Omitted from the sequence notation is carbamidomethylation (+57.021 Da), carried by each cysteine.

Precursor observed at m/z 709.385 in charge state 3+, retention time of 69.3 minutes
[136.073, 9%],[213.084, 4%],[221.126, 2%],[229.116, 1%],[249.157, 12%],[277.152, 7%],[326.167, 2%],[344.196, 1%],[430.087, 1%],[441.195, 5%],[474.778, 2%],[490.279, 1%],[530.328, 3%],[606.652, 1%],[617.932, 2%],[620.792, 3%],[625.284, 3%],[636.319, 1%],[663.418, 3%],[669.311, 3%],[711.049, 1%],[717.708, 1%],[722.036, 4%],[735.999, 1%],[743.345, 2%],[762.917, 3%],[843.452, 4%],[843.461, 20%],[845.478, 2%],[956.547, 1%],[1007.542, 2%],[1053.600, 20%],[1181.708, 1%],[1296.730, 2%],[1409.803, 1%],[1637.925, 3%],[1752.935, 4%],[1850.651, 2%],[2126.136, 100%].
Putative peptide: YLPDIDLDKPIPTDILER
Match confidence: 0.99
Mods: none
Theoretical neutral mass: 2125.1307 Da
Explained intensity: 79%
Protein: CDC48 family ATPase of the AAA+ class (CPM_1373, A0A1N5VHI1)
Protein's organism: Cuniculiplasma divulgatum
Fragment annotation:
[136.073, 9%] imm(Y),[213.084, 4%] ?,[221.126, 2%] ?,[229.116, 1%] ?,[249.157, 12%] a2,[277.152, 7%] b2,[326.167, 2%] ?,[344.196, 1%] ?,[430.087, 1%] ?,[441.195, 5%] ?,[474.778, 2%] ?,[490.279, 1%] ?,[530.328, 3%] y4,[606.652, 1%] ?,[617.932, 2%] ?,[620.792, 3%] ?,[625.284, 3%] ?,[636.319, 1%] ?,[663.418, 3%] ?,[669.311, 3%] internal PDIDLD,[711.049, 1%] ?,[717.708, 1%] ?,[722.036, 4%] ?,[735.999, 1%] ?,[743.345, 2%] ?,[762.917, 3%] y13^2,[843.452, 4%] ?,[843.461, 20%] y7,[845.478, 2%] ?,[956.547, 1%] y8,[1007.542, 2%] ?,[1053.600, 20%] y9,[1181.708, 1%] y10,[1296.730, 2%] y11,[1409.803, 1%] y12,[1637.925, 3%] y14,[1752.935, 4%] y15,[1850.651, 2%] ?,[2126.136, 100%] precursor.

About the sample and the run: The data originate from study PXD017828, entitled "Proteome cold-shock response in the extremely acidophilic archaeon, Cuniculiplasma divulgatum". Biological source: Cuniculiplasma divulgatum. The study asks how the acidophilic archaeon Cuniculiplasma divulgatum responds to a short cold shock. Triplicate exponential cultures grown at 37 °C were split; one half was placed at 0 °C for 3 h while the other half stayed at 37 °C, and intracellular proteomes were compared by label-free quantification. Sample details: strain: S5 (JCM 30642T); material: cells; medium: modified DSMZ medium 88. Cleavage enzyme: trypsin.